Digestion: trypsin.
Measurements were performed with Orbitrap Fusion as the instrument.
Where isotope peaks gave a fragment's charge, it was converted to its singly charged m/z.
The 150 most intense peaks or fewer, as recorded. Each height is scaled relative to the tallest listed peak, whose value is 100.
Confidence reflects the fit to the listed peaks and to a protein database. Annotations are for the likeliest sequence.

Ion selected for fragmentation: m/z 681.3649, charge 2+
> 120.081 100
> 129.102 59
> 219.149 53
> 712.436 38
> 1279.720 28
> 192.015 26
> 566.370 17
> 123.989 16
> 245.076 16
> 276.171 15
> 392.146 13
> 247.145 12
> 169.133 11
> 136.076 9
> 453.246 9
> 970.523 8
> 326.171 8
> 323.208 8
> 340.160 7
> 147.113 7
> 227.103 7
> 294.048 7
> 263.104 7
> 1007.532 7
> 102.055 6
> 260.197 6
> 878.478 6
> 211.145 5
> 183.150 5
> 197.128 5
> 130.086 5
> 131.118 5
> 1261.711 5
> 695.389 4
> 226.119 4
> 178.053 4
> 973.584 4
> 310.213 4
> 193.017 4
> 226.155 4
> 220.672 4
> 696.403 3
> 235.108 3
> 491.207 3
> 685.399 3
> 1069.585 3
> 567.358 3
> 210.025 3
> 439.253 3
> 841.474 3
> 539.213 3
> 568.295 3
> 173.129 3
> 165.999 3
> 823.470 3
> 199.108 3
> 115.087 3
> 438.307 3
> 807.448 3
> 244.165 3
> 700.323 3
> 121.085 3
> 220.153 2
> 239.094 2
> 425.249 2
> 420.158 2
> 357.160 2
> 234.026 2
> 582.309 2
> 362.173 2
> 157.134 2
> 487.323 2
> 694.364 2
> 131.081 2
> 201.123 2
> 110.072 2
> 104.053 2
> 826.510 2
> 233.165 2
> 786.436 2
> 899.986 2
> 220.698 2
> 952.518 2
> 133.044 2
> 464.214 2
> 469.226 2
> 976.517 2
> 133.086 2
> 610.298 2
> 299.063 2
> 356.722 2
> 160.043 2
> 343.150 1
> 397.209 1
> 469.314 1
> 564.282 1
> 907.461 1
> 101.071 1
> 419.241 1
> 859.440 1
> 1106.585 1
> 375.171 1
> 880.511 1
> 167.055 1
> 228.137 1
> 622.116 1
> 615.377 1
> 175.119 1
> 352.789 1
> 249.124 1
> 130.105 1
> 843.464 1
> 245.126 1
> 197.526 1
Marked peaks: 175.119 y1; 419.241 y3; 694.364 y5; 807.448 y6; 878.478 y7; 1007.532 y8; 1106.585 y9; 131.081 a2; 228.137 a3; 101.071 immonium Q; 102.055 immonium E; 120.081 immonium F; 121.085 immonium F M+1
Putative peptide: SAPVEALFQPFR (95%)
Modified residues: none | Elemental formula: C64H96N16O17 | Theoretical neutral mass: 1360.7139 Da | Precursor mass error: +1.0 ppm | Matched intensity: 19% | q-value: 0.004